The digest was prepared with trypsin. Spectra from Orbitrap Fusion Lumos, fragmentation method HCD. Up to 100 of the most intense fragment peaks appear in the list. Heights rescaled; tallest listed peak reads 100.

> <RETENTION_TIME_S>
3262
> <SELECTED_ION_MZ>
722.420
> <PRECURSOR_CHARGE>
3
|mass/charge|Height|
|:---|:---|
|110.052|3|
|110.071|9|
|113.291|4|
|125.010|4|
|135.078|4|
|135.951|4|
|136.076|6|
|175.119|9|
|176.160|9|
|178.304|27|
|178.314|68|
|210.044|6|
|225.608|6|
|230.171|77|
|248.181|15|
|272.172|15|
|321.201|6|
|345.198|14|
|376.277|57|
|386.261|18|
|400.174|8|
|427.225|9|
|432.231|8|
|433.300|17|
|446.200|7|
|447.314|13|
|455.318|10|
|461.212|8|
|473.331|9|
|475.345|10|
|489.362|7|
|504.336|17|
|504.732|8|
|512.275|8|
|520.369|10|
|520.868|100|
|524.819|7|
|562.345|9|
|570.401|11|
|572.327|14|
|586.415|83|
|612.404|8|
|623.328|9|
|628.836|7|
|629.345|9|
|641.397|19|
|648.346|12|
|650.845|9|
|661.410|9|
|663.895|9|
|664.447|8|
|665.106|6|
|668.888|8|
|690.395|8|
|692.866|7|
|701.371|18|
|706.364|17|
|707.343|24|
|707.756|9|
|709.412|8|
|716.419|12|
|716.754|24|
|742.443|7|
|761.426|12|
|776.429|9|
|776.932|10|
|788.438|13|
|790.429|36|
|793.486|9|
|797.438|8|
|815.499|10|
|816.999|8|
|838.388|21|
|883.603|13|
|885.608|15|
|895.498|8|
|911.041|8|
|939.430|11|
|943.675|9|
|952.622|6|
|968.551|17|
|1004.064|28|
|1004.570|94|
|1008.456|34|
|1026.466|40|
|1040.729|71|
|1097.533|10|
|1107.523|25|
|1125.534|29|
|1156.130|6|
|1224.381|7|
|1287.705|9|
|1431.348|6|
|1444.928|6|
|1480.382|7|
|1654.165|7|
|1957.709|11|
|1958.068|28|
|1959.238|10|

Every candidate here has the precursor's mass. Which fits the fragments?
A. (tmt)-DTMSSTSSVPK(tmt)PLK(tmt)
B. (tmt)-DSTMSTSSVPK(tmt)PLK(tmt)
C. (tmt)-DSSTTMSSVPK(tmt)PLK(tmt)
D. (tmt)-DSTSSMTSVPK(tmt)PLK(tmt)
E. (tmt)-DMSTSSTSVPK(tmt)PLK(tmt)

D
Series b and y, matched ions: 14 for A, 16 for B, 15 for C, 19 for D and 16 for E.

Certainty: confident, 99%
Explained peaks: y1 376.277 | y2 489.362 | y3 586.415 | y4 943.675 | y5 1040.729 | y5^2 520.868 | y6^2 570.401 | y8^2 664.447 | y11^2 816.999 | y13^2 911.041 | b1 345.198 | b2 432.231 | b5 707.343 | b6 838.388 | b7 939.430 | b8 1026.466 | b9 1125.534 | b11^2 790.429 | b13^2 895.498 | b8-H2O 1008.456 | b9-H2O 1107.523 | a9 1097.533 | p-H2O^3 716.419 | p-NH3^3 716.754 | cleaved tag 230.171